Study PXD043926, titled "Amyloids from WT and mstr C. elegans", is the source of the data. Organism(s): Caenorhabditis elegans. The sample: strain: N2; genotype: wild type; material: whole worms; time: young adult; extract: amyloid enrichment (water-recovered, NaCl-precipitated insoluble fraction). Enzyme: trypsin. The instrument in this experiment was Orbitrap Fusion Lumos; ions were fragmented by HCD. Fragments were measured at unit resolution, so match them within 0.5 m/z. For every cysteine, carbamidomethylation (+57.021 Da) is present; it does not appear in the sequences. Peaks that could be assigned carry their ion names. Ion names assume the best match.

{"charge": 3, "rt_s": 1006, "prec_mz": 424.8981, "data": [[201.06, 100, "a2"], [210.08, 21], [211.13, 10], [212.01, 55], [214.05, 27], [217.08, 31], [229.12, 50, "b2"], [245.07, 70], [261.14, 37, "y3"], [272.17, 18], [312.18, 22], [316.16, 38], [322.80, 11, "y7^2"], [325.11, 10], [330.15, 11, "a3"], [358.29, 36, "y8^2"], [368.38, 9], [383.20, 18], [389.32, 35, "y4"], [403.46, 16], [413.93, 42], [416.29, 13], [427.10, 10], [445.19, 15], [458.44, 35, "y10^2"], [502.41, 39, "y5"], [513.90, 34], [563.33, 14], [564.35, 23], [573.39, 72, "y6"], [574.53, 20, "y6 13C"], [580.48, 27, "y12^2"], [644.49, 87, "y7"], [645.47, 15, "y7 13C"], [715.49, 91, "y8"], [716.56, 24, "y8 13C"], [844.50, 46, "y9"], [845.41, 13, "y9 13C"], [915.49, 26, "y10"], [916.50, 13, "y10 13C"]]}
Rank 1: LDEAEAAALKGGK
Posterior probability: 99%
Alternatives: n/a
Monoisotopic mass: 1271.6721 Da; Mass error: +0.3 ppm; From protein: Myosin-4 (unc-54, P02566); Residues: 1806-1818; Taxon: Caenorhabditis elegans; Precursor neutral mass: 1271.672 Da; Order not shown by the fragments: G11-K13